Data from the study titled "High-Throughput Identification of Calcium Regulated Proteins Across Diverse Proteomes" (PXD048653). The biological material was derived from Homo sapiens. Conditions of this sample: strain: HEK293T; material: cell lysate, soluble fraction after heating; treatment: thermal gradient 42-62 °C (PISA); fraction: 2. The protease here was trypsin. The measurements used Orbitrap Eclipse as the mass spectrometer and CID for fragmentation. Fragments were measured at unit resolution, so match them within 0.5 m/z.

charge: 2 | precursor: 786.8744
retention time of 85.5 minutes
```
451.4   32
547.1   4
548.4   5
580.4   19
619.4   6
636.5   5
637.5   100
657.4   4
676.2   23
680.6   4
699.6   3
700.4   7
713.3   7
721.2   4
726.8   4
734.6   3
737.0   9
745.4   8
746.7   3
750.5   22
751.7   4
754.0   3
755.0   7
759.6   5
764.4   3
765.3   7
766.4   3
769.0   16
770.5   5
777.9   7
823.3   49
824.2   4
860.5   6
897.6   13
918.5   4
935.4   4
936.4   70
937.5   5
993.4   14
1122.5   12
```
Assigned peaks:
  451.4 y1 +K(+304.21)
  580.4 y2 +E
  637.5 y3 +G
  750.5 y4 +I
  897.6 y5 +F
  700.4 y9²⁺
  547.1 b4
  676.2 b5 +E
  823.3 b6 +F
  936.4 b7 +I
  993.4 b8 +G
  1122.5 b9 +E
  619.4 y3-H2O
  918.5 b7-H2O
  777.9 parent-H2O²⁺
  751.7 y4 M+1
  824.2 b6 M+1
  937.5 b7 M+1
Best match: (+42.01)-MEEDEFIGEK(+304.21) (99%)
Modifications: acetylation on the N-terminus and a TMTpro tag on K10; Formula: C62[13C]7H106N12[15N]2O25S; Calculated monoisotopic mass: 1571.7350 Da; Share of listed intensity explained: 77%; Cleavages seen: 7 of 9; From protein: Ubiquitin-like-conjugating enzyme ATG10 (ATG10, Q9H0Y0); Residues: 1-10; Precursor neutral mass: 1571.734 Da; Residues whose order the peaks leave open: E2-D4